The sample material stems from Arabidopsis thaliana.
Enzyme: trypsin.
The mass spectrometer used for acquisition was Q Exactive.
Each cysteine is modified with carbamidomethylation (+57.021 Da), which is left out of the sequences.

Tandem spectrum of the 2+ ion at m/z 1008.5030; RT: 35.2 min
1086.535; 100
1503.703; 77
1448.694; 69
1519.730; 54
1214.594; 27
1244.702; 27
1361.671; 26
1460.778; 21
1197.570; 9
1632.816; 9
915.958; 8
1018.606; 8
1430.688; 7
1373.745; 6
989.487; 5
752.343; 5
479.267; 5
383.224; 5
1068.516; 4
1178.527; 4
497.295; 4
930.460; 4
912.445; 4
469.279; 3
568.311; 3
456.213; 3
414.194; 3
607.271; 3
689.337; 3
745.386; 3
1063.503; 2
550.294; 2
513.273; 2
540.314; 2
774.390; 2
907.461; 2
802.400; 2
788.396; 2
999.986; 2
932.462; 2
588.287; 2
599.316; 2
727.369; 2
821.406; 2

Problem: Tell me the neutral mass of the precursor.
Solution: It is 2014.991 Da, since (m/z − 1.00728) × 2 gives that value.

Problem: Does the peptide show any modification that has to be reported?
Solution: Negative.

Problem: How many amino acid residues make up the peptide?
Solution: Length: 20 residues.

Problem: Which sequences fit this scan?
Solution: GGAPTLASFQPGGSVTFEHR
ID confidence: confident

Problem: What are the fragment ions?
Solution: 479.27 is b6-H2O | 540.31 is a7 | 550.29 is b7-H2O | 568.31 is b7 | 588.29 is y4 | 689.34 is y5 | 788.40 is y6 | 802.40 is b9 | 907.46 is y17-NH3++ | 912.45 is b10-H2O | 915.96 is y17++ | 930.46 is b10 | 932.46 is y8 | 989.49 is y9 | 999.99 is precursor-NH3++ | 1068.52 is y10-H2O | 1086.54 is y10 | 1197.57 is y11-NH3 | 1214.59 is y11 | 1361.67 is y12 | 1430.69 is y13-H2O | 1448.69 is y13 | 1519.73 is y14 | 1632.82 is y15

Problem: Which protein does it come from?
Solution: Protein TOC75-3, chloroplastic (TOC75-3, Q9STE8), residues 466 to 485; it is shared, with other genes numbering 3.